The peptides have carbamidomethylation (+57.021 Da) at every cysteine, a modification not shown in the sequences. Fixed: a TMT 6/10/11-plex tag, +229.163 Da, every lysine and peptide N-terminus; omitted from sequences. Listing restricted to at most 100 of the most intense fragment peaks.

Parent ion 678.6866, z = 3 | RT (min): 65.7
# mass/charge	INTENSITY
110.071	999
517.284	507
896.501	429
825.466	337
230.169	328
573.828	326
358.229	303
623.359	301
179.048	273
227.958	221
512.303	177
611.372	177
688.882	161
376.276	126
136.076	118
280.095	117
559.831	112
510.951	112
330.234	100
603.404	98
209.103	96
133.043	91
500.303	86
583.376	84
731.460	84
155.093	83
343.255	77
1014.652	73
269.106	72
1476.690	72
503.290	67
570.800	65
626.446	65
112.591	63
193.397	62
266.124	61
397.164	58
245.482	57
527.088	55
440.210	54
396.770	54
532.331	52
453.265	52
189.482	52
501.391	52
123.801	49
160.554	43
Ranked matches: {"QPGVVDAHLVMHQLTC": "99%"}
Chemical formula: C85[13C]4H145N24[15N]O25S2 | Calculated mass: 2033.0389 Da | Mass error: -0.5 ppm | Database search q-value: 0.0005 | Stretches of unproven order: P2-G3, V5-D6, H12-L14
Peak annotations: {"110.07": "imm H", "133.04": "imm C(cam)", "179.05": "y_1+", "209.10": "int(AH)", "230.17": "cleaved tag", "266.12": "int(HQ)", "269.11": "int(MH)", "280.10": "y_2+", "330.23": "a_1+", "358.23": "b_1+", "397.16": "int(MHQ)", "512.30": "b_3+", "517.28": "b_8++", "573.83": "b_9++", "583.38": "a_4+", "611.37": "b_4+", "623.36": "b_10++", "688.88": "b_11++", "825.47": "b_6+", "896.50": "b_7+"}

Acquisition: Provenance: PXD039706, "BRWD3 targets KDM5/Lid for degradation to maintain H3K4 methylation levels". The sample is from Drosophila melanogaster. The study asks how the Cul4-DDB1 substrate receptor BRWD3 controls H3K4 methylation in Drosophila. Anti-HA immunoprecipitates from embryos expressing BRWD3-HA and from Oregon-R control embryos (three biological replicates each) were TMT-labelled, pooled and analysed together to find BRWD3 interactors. Conditions of this sample: material: embryos; time: 18-24 h after egg laying; extract: anti-HA immunoprecipitation; mixed conditions: BRWD3-HA IP and Oregon-R control IP, 3 replicates each. Protein cleavage by trypsin. The instrument was Orbitrap Fusion, and the fragmentation method was HCD.